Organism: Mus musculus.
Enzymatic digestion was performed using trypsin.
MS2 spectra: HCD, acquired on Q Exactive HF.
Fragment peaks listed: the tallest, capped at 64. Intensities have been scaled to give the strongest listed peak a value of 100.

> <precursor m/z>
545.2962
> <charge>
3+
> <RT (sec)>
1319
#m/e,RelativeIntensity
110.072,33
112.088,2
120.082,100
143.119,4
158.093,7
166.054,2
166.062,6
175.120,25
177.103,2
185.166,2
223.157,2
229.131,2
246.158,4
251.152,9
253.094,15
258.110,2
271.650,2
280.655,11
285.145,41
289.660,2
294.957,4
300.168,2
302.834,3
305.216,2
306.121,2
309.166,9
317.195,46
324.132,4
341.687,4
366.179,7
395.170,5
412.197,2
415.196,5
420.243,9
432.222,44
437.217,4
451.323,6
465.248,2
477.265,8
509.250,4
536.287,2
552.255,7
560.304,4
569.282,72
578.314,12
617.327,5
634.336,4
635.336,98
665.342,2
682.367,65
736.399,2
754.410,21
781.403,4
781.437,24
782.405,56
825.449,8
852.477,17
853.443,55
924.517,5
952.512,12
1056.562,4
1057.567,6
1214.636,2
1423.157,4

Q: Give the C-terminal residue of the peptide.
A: R (arginine).

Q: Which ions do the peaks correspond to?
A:
m/z 175.120: y1
m/z 246.158: y2
m/z 317.195: y3
m/z 432.222: y4
m/z 569.282: y5
m/z 285.145: y5(2+)
m/z 682.367: y6
m/z 341.687: y6(2+)
m/z 781.437: y7
m/z 852.477: y8
m/z 1056.562: y10
m/z 1214.636: y12
m/z 420.243: b1
m/z 477.265: b2
m/z 578.314: b3
m/z 635.336: b4
m/z 782.405: b5
m/z 853.443: b6
m/z 952.512: b7
m/z 158.093: y1-17
m/z 229.131: y2-17
m/z 300.168: y3-17
m/z 415.196: y4-17
m/z 552.255: y5-17
m/z 665.342: y6-17
m/z 560.304: b3-18
m/z 617.327: b4-18
m/z 754.410: a5
m/z 825.449: a6
m/z 924.517: a7
m/z 223.157: internal-IH-28
m/z 251.152: internal-IH
m/z 253.094: internal-HD
m/z 258.110: internal-DAA
m/z 324.132: internal-HDA
m/z 366.179: internal-IHD
m/z 395.170: internal-HDAA
m/z 437.217: internal-IHDA
m/z 465.248: internal-VIHD
m/z 110.072: H immonium
m/z 112.088: R-17 immonium
m/z 120.082: F immonium
m/z 305.216: whole tag

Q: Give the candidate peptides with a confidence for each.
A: (+304.21)-DGTGFAVIHDAAR
ID confidence: 99%
Alternatives: none close

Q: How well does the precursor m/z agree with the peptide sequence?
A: The theoretical m/z is 545.2921, which gives an error of +7.5 ppm.

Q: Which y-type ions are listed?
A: y1, y2, y3, y4, y5, y6, y7, y8, y10 and y12.